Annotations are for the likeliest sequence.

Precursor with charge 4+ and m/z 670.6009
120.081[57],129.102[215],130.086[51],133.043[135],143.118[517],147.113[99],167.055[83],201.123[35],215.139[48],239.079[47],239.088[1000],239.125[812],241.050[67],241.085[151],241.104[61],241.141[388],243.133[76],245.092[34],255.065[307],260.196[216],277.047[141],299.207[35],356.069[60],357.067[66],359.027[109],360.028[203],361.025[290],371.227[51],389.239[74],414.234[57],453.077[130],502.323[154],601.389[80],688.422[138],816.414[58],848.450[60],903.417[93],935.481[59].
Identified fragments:
147.113	y1+
260.196	y2+
389.239	y3+
502.323	y4+
601.389	y5+
688.422	y6+
848.450	y7+
935.481	y8+
299.207	b2+
414.234	b3+
816.414	b13++
129.102	y1-H2O+
130.086	y1-NH3+
371.227	y3-H2O+
143.118	a1+
133.043	immonium C(cam)
Best hit: [Carbamidomethyl]-IKDLTTPYIRDEELSC[Carbamidomethyl]SVLELK
Confidence in the match: 70%

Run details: Sample from Rattus norvegicus. Conditions of this sample: method: nanoLC-MS/MS, data-dependent acquisition, label-free. Proteins were digested with trypsin.